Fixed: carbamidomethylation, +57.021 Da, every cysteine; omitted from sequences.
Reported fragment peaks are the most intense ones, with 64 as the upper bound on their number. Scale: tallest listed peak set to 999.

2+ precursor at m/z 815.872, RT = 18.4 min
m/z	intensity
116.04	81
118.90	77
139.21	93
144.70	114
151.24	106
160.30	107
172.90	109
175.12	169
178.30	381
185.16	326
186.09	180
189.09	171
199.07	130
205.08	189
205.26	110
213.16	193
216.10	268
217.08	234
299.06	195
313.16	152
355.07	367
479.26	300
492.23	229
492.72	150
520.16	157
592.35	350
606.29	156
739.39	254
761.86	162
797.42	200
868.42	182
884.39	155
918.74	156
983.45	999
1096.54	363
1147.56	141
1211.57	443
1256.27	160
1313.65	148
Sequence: VIEHIM[Oxidation]EDLDTNAD 0.90
Modified residues: oxidation on M6
Formula: C67H107N17O28S
Matched intensity: 61%
Bond coverage: 9 of 13
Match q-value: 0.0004
Protein's organism: Homo sapiens
Observed mass: 1629.729 Da
Termini: one end was not made by the enzyme
Fragment annotation: 116.04 = y1-H2O+, 185.16 = a2+, 186.09 = internal NA, 189.09 = internal DT-CO, 199.07 = internal DT-H2O, 205.08 = y2+, 213.16 = b2+, 216.10 = internal TN, 217.08 = internal DT, 479.26 = b4+, 492.23 = b8++, 592.35 = b5+, 606.29 = b10++, 739.39 = b6+, 868.42 = b7+, 983.45 = b8+, 1096.54 = b9+, 1147.56 = b10-CH4SO+, 1211.57 = b10+

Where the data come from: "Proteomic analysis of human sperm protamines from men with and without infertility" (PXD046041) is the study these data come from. Sample species: Homo sapiens. The sample: material: sperm; extract: acid-extracted protamines, gel bands of protamine 1 and 2. Protein cleavage by trypsin. The experiment used Orbitrap Fusion Lumos as its mass spectrometer.